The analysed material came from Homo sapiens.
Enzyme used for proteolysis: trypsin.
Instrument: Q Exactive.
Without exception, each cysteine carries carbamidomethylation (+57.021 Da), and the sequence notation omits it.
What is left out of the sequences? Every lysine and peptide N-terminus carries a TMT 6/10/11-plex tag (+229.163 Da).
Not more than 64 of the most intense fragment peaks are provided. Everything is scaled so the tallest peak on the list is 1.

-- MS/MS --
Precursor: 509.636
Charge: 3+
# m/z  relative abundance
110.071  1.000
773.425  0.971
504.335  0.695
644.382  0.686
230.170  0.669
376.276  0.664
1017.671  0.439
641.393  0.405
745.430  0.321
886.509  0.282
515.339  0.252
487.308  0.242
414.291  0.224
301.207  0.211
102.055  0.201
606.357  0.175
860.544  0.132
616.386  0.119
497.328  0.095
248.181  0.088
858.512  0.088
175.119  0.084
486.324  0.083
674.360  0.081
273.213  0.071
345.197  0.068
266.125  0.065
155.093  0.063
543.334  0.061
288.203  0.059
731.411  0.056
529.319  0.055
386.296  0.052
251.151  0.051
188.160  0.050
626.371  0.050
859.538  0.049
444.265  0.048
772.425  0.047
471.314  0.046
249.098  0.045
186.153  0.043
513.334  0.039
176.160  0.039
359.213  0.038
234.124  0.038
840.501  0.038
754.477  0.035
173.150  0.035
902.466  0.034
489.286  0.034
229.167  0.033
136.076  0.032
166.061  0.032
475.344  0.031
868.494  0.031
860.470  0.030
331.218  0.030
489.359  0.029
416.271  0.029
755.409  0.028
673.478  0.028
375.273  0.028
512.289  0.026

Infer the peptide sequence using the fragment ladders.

With a charge of 3+, the precursor at m/z 509.636 amounts to 1525.886 Da as a neutral molecule.

y-ion ladder, read starting at the C-terminus, from H2O plus a proton (19.018):
y1 376.276: +357.258 = K(+229.16)
y2 504.335: +128.059 = Q
y3 641.393: +137.058 = H
y4 754.477: +113.084 = L/I
Last y ion to whole peptide (MH+): 772.42 = an unresolved gap

Stepping through the b ions from the N-terminus, beginning from a proton (1.007):
b1 301.207: +300.200 = A with the terminal +229.16
b2 414.291: +113.084 = L/I
b3 515.339: +101.048 = T
b4 644.382: +129.043 = E
b5 773.425: +129.043 = E
b6 886.509: +113.084 = L/I
The gap from the last b ion to the whole peptide (MH+, less water) is 622.37, which corresponds to an unresolved gap

For the matched peptide, ALTEELHQK, the calculated mass is 1525.887 Da. The ladders do not distinguish L from I.

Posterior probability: 99%
Interpreted peaks:
376.276 y1
504.335 y2
641.393 y3
754.477 y4
301.207 b1
414.291 b2
515.339 b3
644.382 b4
773.425 b5
886.509 b6
512.289 b7++
486.324 y2-H2O
487.308 y2-NH3
497.328 b3-H2O
626.371 b4-H2O
755.409 b5-H2O
868.494 b6-H2O
273.213 a1
386.296 a2
616.386 a4
745.430 a5
858.512 a6
251.151 int. LH
266.125 int. HQ
102.055 Imm-E
110.071 Imm-H
230.170 intact tag